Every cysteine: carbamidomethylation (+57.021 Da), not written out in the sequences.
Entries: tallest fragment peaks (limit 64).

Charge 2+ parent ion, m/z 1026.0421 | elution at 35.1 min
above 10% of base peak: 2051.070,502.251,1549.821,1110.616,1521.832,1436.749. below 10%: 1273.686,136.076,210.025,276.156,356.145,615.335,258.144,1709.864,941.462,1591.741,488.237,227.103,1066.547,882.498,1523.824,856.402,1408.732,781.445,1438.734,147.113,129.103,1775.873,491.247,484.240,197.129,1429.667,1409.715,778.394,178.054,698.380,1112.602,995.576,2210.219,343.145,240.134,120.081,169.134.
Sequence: LLDRAEALLDYYLPEEK
P(correct): 99%
Modifications: none
Formula: C94H147N21O30
Theoretical neutral mass: 2050.0623 Da
Intensity explained: 86%
Bonds covered: 10 of 16
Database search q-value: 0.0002
Source protein: Uncharacterized protein (ACA1_174580, L8HHV7)
Position in protein: 137-153
Organism: Acanthamoeba castellanii
Residues the ladder does not order: L1-D3, R4-E6, A7-L8, P14-E15
Peak identities:
| m/z | ion |
|---|---|
| 129.10 | y1-H2O |
| 136.08 | imm Y |
| 147.11 | y1 |
| 227.10 | internal-PE |
| 258.14 | y2-H2O |
| 276.16 | y2 |
| 356.15 | internal-PEE |
| 484.24 | y4-H2O |
| 502.25 | y4 |
| 615.34 | y5 |
| 698.38 | b6 |
| 778.39 | y6 |
| 882.50 | b8 |
| 941.46 | y7 |
| 995.58 | b9 |
| 1110.62 | b10 |
| 1273.69 | b11 |
| 1436.75 | b12 |
| 1521.83 | a13 |
| 1549.82 | b13 |
| 1709.86 | y14 |
| 2051.07 | prec |

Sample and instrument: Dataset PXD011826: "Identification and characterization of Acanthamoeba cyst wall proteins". The sample is from Acanthamoeba castellanii str. Neff. Experimental condition: strain: Neff; material: purified mature cyst walls. For digestion, trypsin was used.